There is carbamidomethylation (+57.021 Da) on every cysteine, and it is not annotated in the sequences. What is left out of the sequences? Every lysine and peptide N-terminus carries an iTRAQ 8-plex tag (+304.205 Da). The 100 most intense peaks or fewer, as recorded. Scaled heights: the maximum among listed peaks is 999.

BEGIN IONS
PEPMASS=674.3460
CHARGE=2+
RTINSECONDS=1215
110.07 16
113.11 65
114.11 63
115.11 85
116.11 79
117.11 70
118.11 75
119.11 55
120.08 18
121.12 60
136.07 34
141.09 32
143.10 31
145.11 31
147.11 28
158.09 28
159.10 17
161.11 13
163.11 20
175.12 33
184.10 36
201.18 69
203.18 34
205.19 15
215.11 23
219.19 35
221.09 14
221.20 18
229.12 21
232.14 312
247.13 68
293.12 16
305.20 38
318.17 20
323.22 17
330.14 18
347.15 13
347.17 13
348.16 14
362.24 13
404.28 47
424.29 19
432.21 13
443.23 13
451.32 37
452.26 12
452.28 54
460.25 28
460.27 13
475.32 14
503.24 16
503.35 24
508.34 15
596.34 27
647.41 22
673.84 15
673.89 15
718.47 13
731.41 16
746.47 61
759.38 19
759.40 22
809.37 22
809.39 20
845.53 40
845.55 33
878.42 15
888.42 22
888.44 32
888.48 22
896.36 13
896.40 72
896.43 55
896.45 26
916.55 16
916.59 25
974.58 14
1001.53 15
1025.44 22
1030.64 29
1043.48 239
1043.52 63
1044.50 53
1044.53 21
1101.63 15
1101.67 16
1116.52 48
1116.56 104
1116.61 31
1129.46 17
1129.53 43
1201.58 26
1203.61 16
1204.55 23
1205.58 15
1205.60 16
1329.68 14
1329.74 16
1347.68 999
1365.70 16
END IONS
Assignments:
1347.68 parent
232.14 y2
1116.56 b7
115.11 reporter
116.11 reporter
118.11 reporter
896.40 y8
117.11 reporter
113.11 reporter
114.11 reporter
121.12 reporter
119.11 reporter
452.28 b1
136.07 Imm-Y
175.12 y1
888.44 b5
460.25 y4
158.09 y1-NH3
596.34 b3
215.11 y2-NH3
759.40 b4
809.37 y7
424.29 a1
330.14 y3-NH3
1001.53 b6
878.42 y8-H2O
443.23 y4-NH3
347.17 y3
Best match: FSGYELDGR
Certainty: near certain
Close rivals: none close
Modifications: only the fixed ones
Monoisotopic mass: 1346.6773 Da
Precursor error: +0.1 ppm
Matched intensity: 55%
Bonds covered: 8 of 8
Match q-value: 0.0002

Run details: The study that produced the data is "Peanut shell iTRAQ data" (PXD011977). The material is from Arachis hypogaea. The proteins underwent trypsin digestion. The instrument used was TripleTOF 5600.